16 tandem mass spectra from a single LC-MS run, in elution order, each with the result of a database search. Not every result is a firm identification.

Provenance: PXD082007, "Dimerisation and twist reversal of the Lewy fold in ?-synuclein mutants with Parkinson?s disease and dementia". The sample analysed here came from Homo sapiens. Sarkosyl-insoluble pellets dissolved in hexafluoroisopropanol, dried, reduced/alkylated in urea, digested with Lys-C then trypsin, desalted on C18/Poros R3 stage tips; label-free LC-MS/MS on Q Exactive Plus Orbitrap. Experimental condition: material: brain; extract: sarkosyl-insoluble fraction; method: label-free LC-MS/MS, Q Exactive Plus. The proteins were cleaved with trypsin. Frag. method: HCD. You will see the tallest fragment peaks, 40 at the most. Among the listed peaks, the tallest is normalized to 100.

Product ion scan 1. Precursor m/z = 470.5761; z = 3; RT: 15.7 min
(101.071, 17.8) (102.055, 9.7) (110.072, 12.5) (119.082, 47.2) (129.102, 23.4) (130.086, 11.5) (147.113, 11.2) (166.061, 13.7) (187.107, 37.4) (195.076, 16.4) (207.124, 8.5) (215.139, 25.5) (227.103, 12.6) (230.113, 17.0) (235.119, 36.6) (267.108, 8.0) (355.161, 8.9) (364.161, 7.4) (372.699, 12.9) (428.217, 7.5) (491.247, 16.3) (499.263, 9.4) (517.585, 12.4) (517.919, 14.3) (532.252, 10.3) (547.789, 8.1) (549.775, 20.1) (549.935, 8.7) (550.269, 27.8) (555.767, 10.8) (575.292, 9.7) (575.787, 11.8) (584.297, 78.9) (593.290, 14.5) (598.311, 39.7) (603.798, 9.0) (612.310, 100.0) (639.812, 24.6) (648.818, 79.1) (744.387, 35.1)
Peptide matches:
  LENRQEARPEPA [strong]
Matched intensity: 49%
Cleavages seen: 5 of 11
Observed mass: 1408.706 Da
Peak assignments: y2 187.107 | y10^2 584.297 | y11^2 648.818 | b8^2 499.263 | b9^2 547.789 | b10^2 612.310 | y10-H2O^2 575.292 | y10-NH3^2 575.787 | y11-H2O^2 639.812 | b10-NH3^2 603.798 | a2 215.139 | int. PE 227.103 | imm(Q) 101.071 | imm(E) 102.055

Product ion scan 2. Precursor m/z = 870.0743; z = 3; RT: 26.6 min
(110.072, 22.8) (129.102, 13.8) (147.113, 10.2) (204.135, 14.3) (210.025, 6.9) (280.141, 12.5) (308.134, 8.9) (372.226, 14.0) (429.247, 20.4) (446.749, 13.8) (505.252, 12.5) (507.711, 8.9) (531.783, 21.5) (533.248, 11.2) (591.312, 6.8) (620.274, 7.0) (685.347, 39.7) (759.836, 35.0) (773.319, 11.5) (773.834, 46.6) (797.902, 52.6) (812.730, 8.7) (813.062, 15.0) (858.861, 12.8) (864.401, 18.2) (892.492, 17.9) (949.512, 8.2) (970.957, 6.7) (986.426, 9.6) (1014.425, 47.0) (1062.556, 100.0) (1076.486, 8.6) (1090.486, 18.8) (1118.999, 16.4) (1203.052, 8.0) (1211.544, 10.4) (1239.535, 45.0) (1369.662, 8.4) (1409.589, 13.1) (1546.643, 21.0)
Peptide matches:
  GDRGENGSP[+15.9949]GAPGAP[+15.9949]GHP[+15.9949]GPP[+15.9949]GPVGPAGK [very weak]
Observed mass: 2607.201 Da
Peak assignments: y1 147.113 | y2 204.135 | y4 372.226 | y5 429.247 | y10 892.492 | y10^2 446.749 | y11 949.512 | y12 1062.556 | y12^2 531.783 | y15 1369.662 | y15^2 685.347 | y18^2 797.902 | y27^3 812.730 | b8 773.319 | b11 1014.425 | b11^2 507.711 | b14 1239.535 | b14^2 620.274 | b16 1409.589 | b17 1546.643 | b17^2 773.834 | b19^2 858.861 | b24^2 1090.486 | b25^2 1118.999 | b27^2 1203.052 | y1-H2O 129.102 | a11 986.426 | a14 1211.544 | p-NH3^3 864.401 | int. P[+15.9949]GH 308.134 | int. PGAP[+15.9949]GH 533.248 | imm(H) 110.072 | y27^3 iso1 813.062

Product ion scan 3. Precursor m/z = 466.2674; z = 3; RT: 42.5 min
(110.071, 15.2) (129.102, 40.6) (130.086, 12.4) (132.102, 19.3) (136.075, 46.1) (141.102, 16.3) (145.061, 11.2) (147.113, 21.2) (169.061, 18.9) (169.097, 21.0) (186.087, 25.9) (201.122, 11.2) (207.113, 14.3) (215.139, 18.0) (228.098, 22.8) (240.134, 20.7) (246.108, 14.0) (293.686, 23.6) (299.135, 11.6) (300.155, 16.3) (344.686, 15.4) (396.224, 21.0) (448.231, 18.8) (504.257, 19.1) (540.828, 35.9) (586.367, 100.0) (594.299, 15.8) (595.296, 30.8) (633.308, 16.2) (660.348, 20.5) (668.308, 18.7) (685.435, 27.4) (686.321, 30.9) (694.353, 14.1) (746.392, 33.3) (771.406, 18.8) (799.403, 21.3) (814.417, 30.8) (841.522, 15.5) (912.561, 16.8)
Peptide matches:
  SGTAPAAGVVPSRVK [very strong]
Matched intensity: 44%
Cleavages seen: 8 of 14
Observed mass: 1395.780 Da
Peak assignments: y1 147.113 | y5 586.367 | y5^2 293.686 | y6 685.435 | y8 841.522 | y9 912.561 | y11^2 540.828 | b2 145.061 | b3 246.108 | y1-H2O 129.102 | y1-NH3 130.086 | b3-H2O 228.098 | b4-H2O 299.135 | b9-H2O 694.353 | int. APA 240.134 | int. PAAGV 396.224

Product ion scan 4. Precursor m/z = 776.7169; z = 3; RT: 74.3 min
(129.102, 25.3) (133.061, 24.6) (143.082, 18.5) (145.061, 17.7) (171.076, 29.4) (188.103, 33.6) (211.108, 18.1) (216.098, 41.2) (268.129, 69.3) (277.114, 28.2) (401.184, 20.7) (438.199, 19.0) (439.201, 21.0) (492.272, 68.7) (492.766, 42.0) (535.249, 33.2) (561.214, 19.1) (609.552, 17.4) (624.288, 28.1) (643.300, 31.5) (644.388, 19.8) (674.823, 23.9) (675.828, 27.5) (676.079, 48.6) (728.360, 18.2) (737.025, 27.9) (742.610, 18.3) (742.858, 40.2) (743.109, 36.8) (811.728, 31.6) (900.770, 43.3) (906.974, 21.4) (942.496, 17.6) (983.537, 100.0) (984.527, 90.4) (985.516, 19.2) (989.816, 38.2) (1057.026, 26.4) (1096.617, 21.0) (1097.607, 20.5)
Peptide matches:
  NTNDAN[+0.9840]SC[+57.0215]QIIIPQNQVNRK [weak]
  NTNDANSC[+57.0215]QIIIPQN[+0.9840]QVNRK [very weak]
  NTNDANSC[+57.0215]Q[+0.9840]IIIPQNQVNRK [very weak]
Positional isomers that this scan does not fully resolve.
Observed mass: 2327.129 Da
Peak assignments for the first candidate: y5 644.388 | y8 983.537 | y8^2 492.272 | y9 1096.617 | y15^2 906.974 | y16^2 942.496 | y18^2 1057.026 | b2 216.098 | y1-H2O 129.102 | a2 188.103

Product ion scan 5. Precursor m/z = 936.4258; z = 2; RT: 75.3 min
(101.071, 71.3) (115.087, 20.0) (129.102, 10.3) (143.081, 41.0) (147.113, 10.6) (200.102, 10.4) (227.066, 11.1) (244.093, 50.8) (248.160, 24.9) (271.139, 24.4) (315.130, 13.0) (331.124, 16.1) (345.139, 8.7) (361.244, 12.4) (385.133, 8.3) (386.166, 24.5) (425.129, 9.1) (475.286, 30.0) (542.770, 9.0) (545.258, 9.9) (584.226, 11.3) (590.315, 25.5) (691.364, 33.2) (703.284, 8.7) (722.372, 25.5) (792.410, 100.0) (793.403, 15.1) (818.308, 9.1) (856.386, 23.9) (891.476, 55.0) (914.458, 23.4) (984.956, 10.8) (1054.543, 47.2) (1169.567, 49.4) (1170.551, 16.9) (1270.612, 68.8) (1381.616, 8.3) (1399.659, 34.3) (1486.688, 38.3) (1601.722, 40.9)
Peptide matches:
  AAQDSETDYVTTDNLTK [very strong]
Matched intensity: 85%
Cleavages seen: 15 of 16
Observed mass: 1870.837 Da
Peak assignments: y1 147.113 | y2 248.160 | y3 361.244 | y4 475.286 | y5 590.315 | y6 691.364 | y7 792.410 | y8 891.476 | y9 1054.543 | y10 1169.567 | y11 1270.612 | y12 1399.659 | y13 1486.688 | y14 1601.722 | b2 143.081 | b3 271.139 | b4 386.166 | b7 703.284 | b8 818.308 | y1-H2O 129.102 | y15-H2O^2 856.386 | b6-H2O 584.226 | a2 115.087 | int. AQ 200.102 | int. QD 244.093 | int. AQD 315.130 | int. QDS 331.124 | imm(Q) 101.071

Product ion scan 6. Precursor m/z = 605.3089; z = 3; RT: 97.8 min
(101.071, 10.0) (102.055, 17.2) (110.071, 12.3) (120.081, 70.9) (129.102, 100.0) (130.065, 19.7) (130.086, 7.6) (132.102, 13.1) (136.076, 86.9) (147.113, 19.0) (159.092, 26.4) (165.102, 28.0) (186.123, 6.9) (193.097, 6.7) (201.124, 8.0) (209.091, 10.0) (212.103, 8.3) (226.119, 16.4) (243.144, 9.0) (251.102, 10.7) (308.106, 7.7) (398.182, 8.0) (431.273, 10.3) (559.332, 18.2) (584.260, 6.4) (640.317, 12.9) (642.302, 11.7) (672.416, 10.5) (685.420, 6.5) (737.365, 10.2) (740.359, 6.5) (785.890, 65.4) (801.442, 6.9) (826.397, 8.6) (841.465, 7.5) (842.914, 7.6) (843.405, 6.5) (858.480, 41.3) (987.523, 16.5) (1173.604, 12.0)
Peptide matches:
  KNPGGWWEGELQARGK selected as M+1 [very strong]
Matched intensity: 58%
Cleavages seen: 10 of 15
Observed mass: 1812.905 Da (M+1 peak)
Peak assignments: y1 147.113 | y4 431.273 | y5 559.332 | y6 672.416 | y8 858.480 | y9 987.523 | y10 1173.604 | y13^2 737.365 | y14^2 785.890 | y15^2 842.914 | b2 243.144 | b6 640.317 | b7 826.397 | y1-H2O 129.102 | y1-NH3 130.086 | y2-H2O 186.123 | b2-NH3 226.119 | int. PGG 212.103 | int. PGGW 398.182 | int. PGGWW 584.260 | imm(Q) 101.071 | imm(E) 102.055 | imm(W) 159.092

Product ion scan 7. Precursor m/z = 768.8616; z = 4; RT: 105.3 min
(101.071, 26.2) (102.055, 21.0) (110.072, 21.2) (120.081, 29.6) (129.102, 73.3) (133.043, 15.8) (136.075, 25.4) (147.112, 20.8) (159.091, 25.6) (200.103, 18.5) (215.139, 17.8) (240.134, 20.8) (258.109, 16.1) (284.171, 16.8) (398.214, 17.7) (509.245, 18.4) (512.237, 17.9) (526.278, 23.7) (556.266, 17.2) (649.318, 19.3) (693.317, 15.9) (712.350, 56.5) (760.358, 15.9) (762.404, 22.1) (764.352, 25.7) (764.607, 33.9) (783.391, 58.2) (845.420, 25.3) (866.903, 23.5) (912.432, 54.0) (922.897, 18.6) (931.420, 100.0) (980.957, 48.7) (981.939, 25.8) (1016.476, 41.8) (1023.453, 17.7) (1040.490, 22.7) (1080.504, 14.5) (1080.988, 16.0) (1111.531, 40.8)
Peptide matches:
  KEYVELC[+57.0215]DAAGRPDQEVAQEAWQNHK selected as M+1 [very strong]
Matched intensity: 87%
Cleavages seen: 13 of 25
Observed mass: 3071.417 Da (M+1 peak)
Peak assignments: y1 147.112 | y2 284.171 | y3 398.214 | y4 526.278 | y5 712.350 | y6 783.391 | y7 912.432 | y8 1040.490 | y9 1111.531 | y9^2 556.266 | b5 649.318 | b6 762.404 | b15^2 866.903 | b16^2 931.420 | b17^2 980.957 | b18^2 1016.476 | b19^2 1080.504 | y1-H2O 129.102 | y4-NH3 509.245 | y8-NH3 1023.453 | y8-NH3^2 512.237 | b2-H2O 240.134 | b16-NH3^2 922.897 | p-NH3^4 764.352 | int. AQ 200.103 | int. QE 258.109 | imm(Q) 101.071 | imm(E) 102.055 | imm(H) 110.072 | imm(C(cam)) 133.043 | imm(Y) 136.075 | imm(W) 159.091 | p-NH3^4 iso1 764.607

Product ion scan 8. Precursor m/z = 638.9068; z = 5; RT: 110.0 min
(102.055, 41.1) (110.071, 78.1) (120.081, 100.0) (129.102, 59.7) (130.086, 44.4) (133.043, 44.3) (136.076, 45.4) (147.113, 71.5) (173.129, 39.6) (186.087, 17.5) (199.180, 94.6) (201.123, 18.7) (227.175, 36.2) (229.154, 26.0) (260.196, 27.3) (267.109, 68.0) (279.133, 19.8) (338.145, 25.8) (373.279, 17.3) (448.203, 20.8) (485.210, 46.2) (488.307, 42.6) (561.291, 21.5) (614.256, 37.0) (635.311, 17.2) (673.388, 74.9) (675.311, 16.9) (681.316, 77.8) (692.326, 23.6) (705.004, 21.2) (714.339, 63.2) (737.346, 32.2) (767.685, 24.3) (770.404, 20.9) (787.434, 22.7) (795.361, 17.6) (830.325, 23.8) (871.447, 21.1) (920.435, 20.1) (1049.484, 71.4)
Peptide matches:
  HEAFETDFTVHKDRVNDVC[+57.0215]TNGQDLIK selected as M+2 [moderate]
  HEAFETDFTVHKDRVNDVC[+57.0215]TN[+0.9840]GQDLIK selected as M+1 [very weak]
Either deamidation, or the instrument picked a heavier isotope.
Observed mass: 3189.498 Da (M+2 peak)
Peak assignments for the first candidate: y1 147.113 | y2 260.196 | y3 373.279 | y4 488.307 | y6 673.388 | y7 787.434 | b2 267.109 | b3 338.145 | b4 485.210 | b5 614.256 | b7 830.325 | b17^3 681.316 | b18^3 714.339 | b19^3 767.685 | y1-H2O 129.102 | y1-NH3 130.086 | y7-NH3 770.404 | y8-NH3 871.447 | int. TV-CO 173.129 | int. GQ 186.087 | int. LI-CO 199.180 | int. TV 201.123 | int. LI 227.175 | imm(E) 102.055 | imm(H) 110.071 | imm(F) 120.081 | imm(C(cam)) 133.043

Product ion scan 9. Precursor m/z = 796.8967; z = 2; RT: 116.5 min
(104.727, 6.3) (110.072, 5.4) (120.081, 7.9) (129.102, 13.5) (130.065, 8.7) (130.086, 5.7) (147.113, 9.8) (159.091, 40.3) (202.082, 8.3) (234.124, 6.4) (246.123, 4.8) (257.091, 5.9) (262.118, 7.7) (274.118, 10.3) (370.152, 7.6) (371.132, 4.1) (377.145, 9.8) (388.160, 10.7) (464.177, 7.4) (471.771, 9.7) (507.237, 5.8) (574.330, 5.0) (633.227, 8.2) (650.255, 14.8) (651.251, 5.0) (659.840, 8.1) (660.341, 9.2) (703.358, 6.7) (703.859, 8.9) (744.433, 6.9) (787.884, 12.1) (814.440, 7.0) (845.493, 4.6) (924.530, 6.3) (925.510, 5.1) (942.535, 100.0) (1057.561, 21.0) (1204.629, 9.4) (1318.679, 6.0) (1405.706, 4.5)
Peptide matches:
  WSNFDPTGLERAAK selected as M+1 [very strong]
Matched intensity: 89%
Cleavages seen: 8 of 13
Observed mass: 1591.779 Da (M+1 peak)
Peak assignments: y1 147.113 | y5 574.330 | y7 744.433 | y9 942.535 | y9^2 471.771 | y10 1057.561 | y11 1204.629 | y12 1318.679 | y12^2 659.840 | y13 1405.706 | y13^2 703.358 | b2 274.118 | b3 388.160 | b5 650.255 | y1-H2O 129.102 | y1-NH3 130.086 | y9-H2O 924.530 | y9-NH3 925.510 | b3-H2O 370.152 | b3-NH3 371.132 | b5-NH3 633.227 | a2 246.123 | p-NH3^2 787.884 | int. SN 202.082 | int. NF-CO 234.124 | int. NF 262.118 | int. NFD 377.145 | int. SNFD 464.177 | imm(F) 120.081 | imm(W) 159.091 | y12^2 iso1 660.341 | y13^2 iso1 703.859

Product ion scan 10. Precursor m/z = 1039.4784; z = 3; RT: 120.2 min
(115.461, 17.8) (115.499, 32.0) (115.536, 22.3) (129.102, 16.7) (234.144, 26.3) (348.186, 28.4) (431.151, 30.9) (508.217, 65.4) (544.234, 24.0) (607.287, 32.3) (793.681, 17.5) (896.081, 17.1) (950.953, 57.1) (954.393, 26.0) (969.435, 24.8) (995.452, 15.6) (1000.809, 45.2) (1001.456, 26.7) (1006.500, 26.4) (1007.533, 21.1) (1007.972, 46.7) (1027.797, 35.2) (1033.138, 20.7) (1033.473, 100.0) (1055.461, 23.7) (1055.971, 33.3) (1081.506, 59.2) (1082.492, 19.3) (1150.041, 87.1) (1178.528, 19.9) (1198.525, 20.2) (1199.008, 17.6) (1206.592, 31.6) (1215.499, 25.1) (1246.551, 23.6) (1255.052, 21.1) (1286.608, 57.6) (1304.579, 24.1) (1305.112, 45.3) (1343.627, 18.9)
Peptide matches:
  DSNNLC[+57.0215]LHFNPRFNAHGDANTIVC[+57.0215]NSK selected as M+1 [very strong]
Matched intensity: 71%
Cleavages seen: 14 of 26
Observed mass: 3115.413 Da (M+1 peak)
Peak assignments: y2 234.144 | y3 348.186 | y4 508.217 | y5 607.287 | y9 1006.500 | y11 1178.528 | y17^2 950.953 | y18^2 1007.972 | y19^2 1081.506 | y20^2 1150.041 | y21^2 1206.592 | y22^2 1286.608 | b4 431.151 | b5 544.234 | b8 954.393 | b10 1215.499 | b16^2 969.435 | b18^2 1055.461 | b21^2 1198.525 | b22^2 1255.052 | y1-H2O 129.102 | b22-NH3^2 1246.551 | p-H2O^3 1033.138 | p-NH3^3 1033.473 | b18^2 iso1 1055.971

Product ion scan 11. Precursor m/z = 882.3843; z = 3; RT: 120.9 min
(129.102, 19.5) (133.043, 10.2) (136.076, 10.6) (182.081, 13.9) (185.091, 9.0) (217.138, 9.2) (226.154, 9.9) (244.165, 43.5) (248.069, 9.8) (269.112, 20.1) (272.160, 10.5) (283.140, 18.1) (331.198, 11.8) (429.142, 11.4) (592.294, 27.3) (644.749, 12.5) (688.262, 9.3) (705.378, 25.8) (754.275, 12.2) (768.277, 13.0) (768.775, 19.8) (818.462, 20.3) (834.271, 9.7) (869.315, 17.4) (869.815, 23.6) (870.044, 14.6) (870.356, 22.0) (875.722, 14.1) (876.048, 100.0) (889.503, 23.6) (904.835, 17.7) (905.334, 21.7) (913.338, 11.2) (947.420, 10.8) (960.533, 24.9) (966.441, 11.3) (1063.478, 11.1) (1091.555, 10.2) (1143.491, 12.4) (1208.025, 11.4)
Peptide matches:
  QTEC[+57.0215]GHRFC[+57.0215]ESC[+57.0215]MAALLSSSSPK selected as M+2 [strong]
Matched intensity: 69%
Cleavages seen: 7 of 22
Observed mass: 2644.131 Da (M+2 peak)
Peak assignments: y2 244.165 | y3 331.198 | y6 592.294 | y7 705.378 | y8 818.462 | y9 889.503 | y10 960.533 | b15^2 913.338 | y1-H2O 129.102 | y2-H2O 226.154 | b10-NH3^2 644.749 | b11-NH3^2 688.262 | b12-NH3^2 768.277 | b14-NH3^2 869.315 | b15-NH3^2 904.835 | p-H2O^3 875.722 | p-NH3^3 876.048 | int. SP 185.091 | int. SC[+57.0215] 248.069 | imm(C(cam)) 133.043 | b12-NH3^2 iso1 768.775 | b14-NH3^2 iso1 869.815 | b15-NH3^2 iso1 905.334

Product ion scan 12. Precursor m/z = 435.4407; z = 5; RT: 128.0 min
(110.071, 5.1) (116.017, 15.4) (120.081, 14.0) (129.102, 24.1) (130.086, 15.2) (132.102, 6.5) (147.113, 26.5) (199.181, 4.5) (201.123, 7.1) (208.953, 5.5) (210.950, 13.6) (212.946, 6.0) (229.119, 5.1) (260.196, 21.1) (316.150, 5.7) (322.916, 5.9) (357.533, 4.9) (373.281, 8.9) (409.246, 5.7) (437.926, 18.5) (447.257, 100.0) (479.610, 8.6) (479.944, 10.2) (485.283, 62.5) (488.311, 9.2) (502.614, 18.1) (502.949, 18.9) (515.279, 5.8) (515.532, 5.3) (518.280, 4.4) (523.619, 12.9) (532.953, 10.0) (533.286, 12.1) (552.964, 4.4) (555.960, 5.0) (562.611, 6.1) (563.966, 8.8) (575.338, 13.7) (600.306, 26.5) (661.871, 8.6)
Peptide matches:
  LDRPRFERVLGPC[+57.0215]SDILK selected as M+2 [very strong]
Matched intensity: 58%
Cleavages seen: 9 of 17
Observed mass: 2172.167 Da (M+2 peak)
Peak assignments: y1 147.113 | y2 260.196 | y3 373.281 | y4 488.311 | y5 575.338 | b2 229.119 | b8^3 357.533 | b11^3 447.257 | b12^3 479.610 | b13^3 532.953 | b15^3 600.306 | y1-H2O 129.102 | y1-NH3 130.086 | b11-NH3^2 661.871 | a2 201.123 | int. SDI 316.150 | imm(F) 120.081 | b12^3 iso1 479.944 | b13^3 iso1 533.286

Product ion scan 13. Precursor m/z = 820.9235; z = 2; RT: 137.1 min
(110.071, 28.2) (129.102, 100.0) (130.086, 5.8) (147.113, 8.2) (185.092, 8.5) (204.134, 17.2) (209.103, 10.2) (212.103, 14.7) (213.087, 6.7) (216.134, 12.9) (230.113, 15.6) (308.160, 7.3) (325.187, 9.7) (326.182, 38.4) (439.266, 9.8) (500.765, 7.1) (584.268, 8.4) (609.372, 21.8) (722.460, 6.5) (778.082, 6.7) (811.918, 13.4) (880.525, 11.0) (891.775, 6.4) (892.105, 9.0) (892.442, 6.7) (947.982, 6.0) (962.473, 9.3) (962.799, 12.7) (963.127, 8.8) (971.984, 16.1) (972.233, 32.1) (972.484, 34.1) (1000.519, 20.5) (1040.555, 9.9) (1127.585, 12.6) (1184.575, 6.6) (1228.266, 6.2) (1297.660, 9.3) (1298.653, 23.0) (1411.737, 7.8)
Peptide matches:
  QTIGNSC[+57.0215]GTIGLIHAV [very strong]
Matched intensity: 44%
Cleavages seen: 9 of 15
Observed mass: 1639.832 Da
Peak assignments: y3 326.182 | y4 439.266 | y6 609.372 | y7 722.460 | y9 880.525 | y10 1040.555 | y11 1127.585 | y13 1298.653 | y14 1411.737 | b2 230.113 | b2-H2O 212.103 | b2-NH3 213.087 | b3-H2O 325.187 | b6-NH3 584.268 | b12-H2O 1184.575 | b13-H2O 1297.660 | p-H2O^2 811.918 | int. HA 209.103 | imm(H) 110.071

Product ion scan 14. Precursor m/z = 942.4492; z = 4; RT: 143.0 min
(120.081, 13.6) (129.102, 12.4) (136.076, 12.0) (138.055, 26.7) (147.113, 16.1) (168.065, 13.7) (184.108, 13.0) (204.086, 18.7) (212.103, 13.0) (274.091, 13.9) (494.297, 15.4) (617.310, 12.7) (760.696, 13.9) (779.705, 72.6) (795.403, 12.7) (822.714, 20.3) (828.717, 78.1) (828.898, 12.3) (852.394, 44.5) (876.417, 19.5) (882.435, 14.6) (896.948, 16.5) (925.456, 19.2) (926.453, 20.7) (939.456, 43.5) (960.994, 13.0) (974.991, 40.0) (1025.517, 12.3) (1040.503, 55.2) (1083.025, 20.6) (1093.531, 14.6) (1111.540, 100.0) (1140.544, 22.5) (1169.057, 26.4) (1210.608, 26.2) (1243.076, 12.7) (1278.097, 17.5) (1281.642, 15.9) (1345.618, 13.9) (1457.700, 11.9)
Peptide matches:
  ADRAGVLAGHDNRVSC[+57.0215]LGVTDDGM[+15.9949]AVATGSWDSFLK selected as M+2 [strong]
Matched intensity: 76%
Cleavages seen: 16 of 35
Observed mass: 3765.768 Da (M+2 peak)
Peak assignments: y1 147.113 | y4 494.297 | y6 795.403 | y7 882.435 | y8 939.456 | y9 1040.503 | y10 1111.540 | y11 1210.608 | y12 1281.642 | b17^2 896.948 | b18^2 925.456 | b18^3 617.310 | b19^2 974.991 | b20^2 1025.517 | b21^2 1083.025 | b22^2 1140.544 | b22^3 760.696 | b23^2 1169.057 | b23^3 779.705 | b24^3 828.717 | b25^2 1278.097 | b25^3 852.394 | y1-H2O 129.102 | y10-H2O 1093.531 | imm(F) 120.081

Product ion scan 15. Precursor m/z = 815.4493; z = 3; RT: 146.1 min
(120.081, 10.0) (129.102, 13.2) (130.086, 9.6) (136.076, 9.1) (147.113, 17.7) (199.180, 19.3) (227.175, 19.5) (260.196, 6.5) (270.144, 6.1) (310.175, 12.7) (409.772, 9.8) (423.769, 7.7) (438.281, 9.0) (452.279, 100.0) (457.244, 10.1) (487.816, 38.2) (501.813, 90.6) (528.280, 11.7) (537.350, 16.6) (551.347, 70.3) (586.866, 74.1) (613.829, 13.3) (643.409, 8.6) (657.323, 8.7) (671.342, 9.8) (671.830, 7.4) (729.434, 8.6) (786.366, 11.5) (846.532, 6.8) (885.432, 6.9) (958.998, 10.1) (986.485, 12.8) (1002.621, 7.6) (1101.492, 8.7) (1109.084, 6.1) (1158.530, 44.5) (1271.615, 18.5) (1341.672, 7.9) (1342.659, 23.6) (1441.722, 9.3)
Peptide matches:
  ILVLRNHGVVALGDTVEEAFYK selected as M+1 [very strong]
Matched intensity: 83%
Cleavages seen: 15 of 21
Observed mass: 2443.326 Da (M+1 peak)
Peak assignments: y1 147.113 | y2 310.175 | y3 457.244 | y4 528.280 | y5 657.323 | y6 786.366 | y7 885.432 | y8 986.485 | y10 1158.530 | y11 1271.615 | y12 1342.659 | y12^2 671.830 | y13 1441.722 | y20^2 1109.084 | b2 227.175 | b7 846.532 | b7^2 423.769 | b8^2 452.279 | b9 1002.621 | b9^2 501.813 | b10^2 551.347 | b11^2 586.866 | b12^2 643.409 | b14^2 729.434 | y1-H2O 129.102 | y1-NH3 130.086 | a2 199.180 | imm(F) 120.081 | imm(Y) 136.076

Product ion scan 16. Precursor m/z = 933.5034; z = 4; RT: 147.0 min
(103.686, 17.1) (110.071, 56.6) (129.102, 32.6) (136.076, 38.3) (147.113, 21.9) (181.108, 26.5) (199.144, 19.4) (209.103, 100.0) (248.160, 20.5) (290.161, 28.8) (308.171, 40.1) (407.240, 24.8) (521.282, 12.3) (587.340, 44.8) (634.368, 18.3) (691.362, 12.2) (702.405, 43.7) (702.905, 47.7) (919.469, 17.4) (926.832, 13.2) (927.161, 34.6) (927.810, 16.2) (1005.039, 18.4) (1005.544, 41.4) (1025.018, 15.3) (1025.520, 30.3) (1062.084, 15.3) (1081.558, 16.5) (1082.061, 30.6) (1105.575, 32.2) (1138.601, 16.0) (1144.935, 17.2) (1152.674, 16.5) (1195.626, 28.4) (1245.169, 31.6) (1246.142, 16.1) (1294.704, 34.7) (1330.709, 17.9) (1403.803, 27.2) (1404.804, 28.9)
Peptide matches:
  IKEINETSSSQLYLLGSYN[+0.9840]ALPPLHEALLERTK selected as M+2 [very weak]
  IKEINETSSSQLYLLGSYNALPPLHEALLERTK selected as M+3 [very weak]
Either deamidation, or the instrument picked a heavier isotope.
Observed mass: 3729.984 Da (M+2 peak)
Peak assignments for the first candidate: y1 147.113 | y2 248.160 | y12 1403.803 | y12^2 702.405 | y18^2 1005.544 | y19^2 1062.084 | b12 1330.709 | y1-H2O 129.102 | y7-NH3^2 407.240 | imm(H) 110.071 | imm(Y) 136.076 | y12^2 iso1 702.905 | y12 iso1 1404.804